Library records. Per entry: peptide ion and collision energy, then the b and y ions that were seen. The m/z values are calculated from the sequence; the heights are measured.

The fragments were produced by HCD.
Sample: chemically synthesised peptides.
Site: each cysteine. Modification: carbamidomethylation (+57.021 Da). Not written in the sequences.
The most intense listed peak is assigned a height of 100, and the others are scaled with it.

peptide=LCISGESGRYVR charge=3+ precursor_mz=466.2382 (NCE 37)
mass=175.1190, height=52 y1
mass=274.1220, height=27 b2
mass=274.1874, height=2 y2
mass=369.2063, height=23 y6^2
mass=437.2507, height=9 y3
mass=462.2383, height=15 y8^2
mass=505.7543, height=92 y9^2
mass=562.2964, height=100 y10^2
mass=642.3117, height=57 y11^2

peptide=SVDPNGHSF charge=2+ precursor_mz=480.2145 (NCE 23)
mass=166.0863, height=7 y1
mass=187.1077, height=47 b2
mass=253.1183, height=2 y2
mass=302.1347, height=35 b3
mass=329.6508, height=13 y6^2
mass=387.1643, height=29 y7^2
mass=436.6985, height=1 y8^2
mass=447.1987, height=3 y4
mass=561.2416, height=3 y5
mass=658.2944, height=65 y6
mass=707.3107, height=1 b7
mass=773.3213, height=100 y7
mass=794.3428, height=2 b8

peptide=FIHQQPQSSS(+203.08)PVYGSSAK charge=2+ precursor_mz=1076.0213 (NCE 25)
mass=147.1128, height=1 y1
mass=305.1819, height=5 y3
mass=392.2140, height=2 y4
mass=398.2187, height=29 b3
mass=449.2354, height=16 y5
mass=526.2772, height=29 b4
mass=612.2988, height=18 y6
mass=654.3358, height=100 b5
mass=808.4199, height=19 y8
mass=879.4471, height=7 b7
mass=945.9451, height=44 y16^2
mass=966.4792, height=20 b8
mass=1053.5112, height=6 b9
mass=1098.5314, height=3 y9
mass=1185.5634, height=2 y10
mass=1272.5955, height=3 y11
mass=1343.6227, height=2 b10
mass=1497.7068, height=36 y13
mass=1539.7438, height=2 b12
mass=1625.7654, height=8 y14
mass=1753.8239, height=2 y15

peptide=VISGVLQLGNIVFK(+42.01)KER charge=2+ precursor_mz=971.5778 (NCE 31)
mass=175.1190, height=8 y1
mass=213.1598, height=18 b2
mass=300.1918, height=5 b3
mass=357.2133, height=21 b4
mass=456.2816, height=30 b5
mass=602.3621, height=7 y4
mass=623.3693, height=6 y10^2
mass=687.3986, height=7 y11^2
mass=697.4243, height=19 b7
mass=743.9407, height=31 y12^2
mass=749.4304, height=24 y5
mass=821.9856, height=10 y14^2
mass=848.4988, height=24 y6
mass=865.5016, height=38 y15^2
mass=961.5829, height=9 y7
mass=1075.6259, height=16 y8
mass=1132.6473, height=100 y9
mass=1245.7313, height=75 y10
mass=1373.7899, height=52 y11
mass=1486.8740, height=41 y12
mass=1729.9960, height=7 y15

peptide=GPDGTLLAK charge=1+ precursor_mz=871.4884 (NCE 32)
mass=147.1128, height=28 y1
mass=155.0815, height=13 b2
mass=218.1499, height=33 y2
mass=270.1085, height=54 b3
mass=327.1299, height=35 b4
mass=331.2340, height=96 y3
mass=428.1776, height=46 b5
mass=444.3181, height=76 y4
mass=541.2617, height=87 b6
mass=545.3657, height=20 y5
mass=602.3872, height=100 y6
mass=654.3457, height=57 b7
mass=717.4141, height=20 y7
mass=725.3828, height=61 b8

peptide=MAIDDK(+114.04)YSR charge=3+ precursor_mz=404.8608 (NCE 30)
mass=175.1190, height=24 y1
mass=203.0849, height=36 b2
mass=262.1510, height=51 y2
mass=316.1689, height=5 b3
mass=334.1797, height=4 y4^2
mass=391.6932, height=5 y5^2
mass=425.2143, height=98 y3
mass=431.1959, height=5 b4
mass=449.2067, height=9 y6^2
mass=505.7487, height=6 y7^2
mass=541.2673, height=3 y8^2
mass=546.2228, height=3 b5
mass=667.3522, height=21 y4
mass=782.3792, height=30 y5
mass=897.4061, height=100 y6
mass=1010.4902, height=2 y7

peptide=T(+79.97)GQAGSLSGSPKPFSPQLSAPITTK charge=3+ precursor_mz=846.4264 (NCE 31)
mass=147.1128, height=21 y1
mass=248.1605, height=16 y2
mass=349.2082, height=27 y3
mass=367.1013, height=32 b3
mass=528.3084, height=36 y10^2
mass=559.3450, height=61 y5
mass=571.8244, height=12 y11^2
mass=630.3821, height=13 y6
mass=693.8850, height=25 y13^2
mass=717.4141, height=35 y7
mass=757.9325, height=9 y14^2
mass=806.4589, height=34 y15^2
mass=830.4982, height=26 y8
mass=849.9749, height=13 y16^2
mass=878.4856, height=30 y17^2
mass=922.0016, height=64 y18^2
mass=958.5568, height=8 y9
mass=978.5436, height=37 y19^2
mass=1022.0597, height=34 y20^2
mass=1050.5704, height=87 y21^2
mass=1055.6095, height=66 y10
mass=1086.0890, height=100 y22^2
mass=1142.6416, height=24 y11
mass=1178.6290, height=9 y24^2
mass=1289.7100, height=9 y12
mass=1386.7627, height=59 y13

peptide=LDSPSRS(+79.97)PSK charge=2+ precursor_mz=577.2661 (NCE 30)
mass=147.1128, height=12 y1
mass=229.1183, height=25 b2
mass=234.1448, height=3 y2
mass=316.1503, height=12 b3
mass=331.1976, height=26 y3
mass=371.1682, height=2 y6^2
mass=419.6946, height=22 y7^2
mass=463.2106, height=100 y8^2
mass=498.1960, height=3 y4
mass=520.7241, height=12 y9^2
mass=656.3362, height=3 b6
mass=823.3346, height=6 b7
mass=838.3818, height=14 y7
mass=925.4139, height=12 y8
mass=1007.4194, height=3 b9
mass=1040.4408, height=8 y9

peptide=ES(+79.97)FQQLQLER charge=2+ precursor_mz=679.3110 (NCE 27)
mass=175.1190, height=27 y1
mass=297.0482, height=5 b2
mass=304.1616, height=42 y2
mass=393.7271, height=2 y6^2
mass=417.2456, height=70 y3
mass=457.7563, height=10 y7^2
mass=531.2905, height=3 y8^2
mass=545.3042, height=100 y4
mass=572.1752, height=2 b4
mass=658.3882, height=90 y5
mass=700.2338, height=2 b5
mass=786.4468, height=94 y6
mass=914.5054, height=28 y7
mass=1061.5739, height=6 y8

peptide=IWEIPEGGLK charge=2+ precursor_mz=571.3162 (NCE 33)
mass=147.1128, height=3 y1
mass=260.1969, height=2 y2
mass=300.1707, height=35 b2
mass=317.2183, height=2 y3
mass=374.2398, height=14 y4
mass=429.2133, height=24 b3
mass=503.2824, height=3 y5
mass=514.7742, height=1 y9^2
mass=600.3351, height=100 y6
mass=713.4192, height=33 y7
mass=842.4618, height=72 y8
mass=1028.5411, height=19 y9

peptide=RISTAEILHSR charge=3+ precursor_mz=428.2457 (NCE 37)
mass=175.1190, height=29 y1
mass=200.1086, height=27 y3^2
mass=256.6506, height=7 y4^2
mass=262.1510, height=33 y2
mass=270.1924, height=4 b2
mass=313.1927, height=1 y5^2
mass=357.2245, height=6 b3
mass=399.2099, height=70 y3
mass=458.2722, height=23 b4
mass=511.2931, height=3 b9^2
mass=512.2939, height=63 y4
mass=529.3093, height=44 b5
mass=625.3780, height=18 y5
mass=658.3519, height=100 b6
mass=754.4206, height=8 y6
mass=771.4359, height=11 b7
mass=825.4577, height=1 y7
mass=884.5200, height=2 b8

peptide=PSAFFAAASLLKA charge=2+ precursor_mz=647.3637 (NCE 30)
mass=185.0921, height=74 b2
mass=218.1499, height=87 y2
mass=256.1292, height=97 b3
mass=331.2340, height=21 y3
mass=403.1976, height=69 b4
mass=444.3181, height=15 y4
mass=531.3501, height=21 y5
mass=550.2660, height=27 b5
mass=602.3872, height=30 y6
mass=621.3031, height=27 b6
mass=673.4243, height=52 y7
mass=692.3402, height=24 b7
mass=744.4614, height=100 y8
mass=763.3774, height=15 b8
mass=850.4094, height=19 b9
mass=891.5298, height=97 y9
mass=1038.5983, height=74 y10
mass=1109.6354, height=65 y11
mass=1196.6674, height=69 y12

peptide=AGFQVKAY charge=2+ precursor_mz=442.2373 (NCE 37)
mass=129.0659, height=30 b2
mass=182.0812, height=60 y1
mass=253.1183, height=17 y2
mass=276.1343, height=79 b3
mass=381.2133, height=100 y3
mass=404.1928, height=12 b4
mass=480.2816, height=36 y4
mass=503.2613, height=5 b5
mass=608.3402, height=18 y5
mass=631.3562, height=14 b6
mass=702.3933, height=3 b7
mass=755.4086, height=2 y6
mass=812.4301, height=3 y7

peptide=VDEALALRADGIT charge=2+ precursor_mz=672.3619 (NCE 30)
mass=120.0655, height=33 y1
mass=215.1026, height=55 b2
mass=233.1496, height=6 y2
mass=344.1452, height=38 b3
mass=415.1823, height=34 b4
mass=528.2664, height=9 b5
mass=556.2908, height=6 b11^2
mass=632.3362, height=27 y6
mass=712.3876, height=3 b7
mass=745.4203, height=50 y7
mass=816.4574, height=100 y8
mass=868.4887, height=17 b8
mass=929.5414, height=62 y9
mass=1000.5786, height=39 y10
mass=1054.5527, height=14 b10
mass=1111.5742, height=72 b11
mass=1129.6212, height=21 y11
mass=1224.6583, height=18 b12
mass=1244.6481, height=14 y12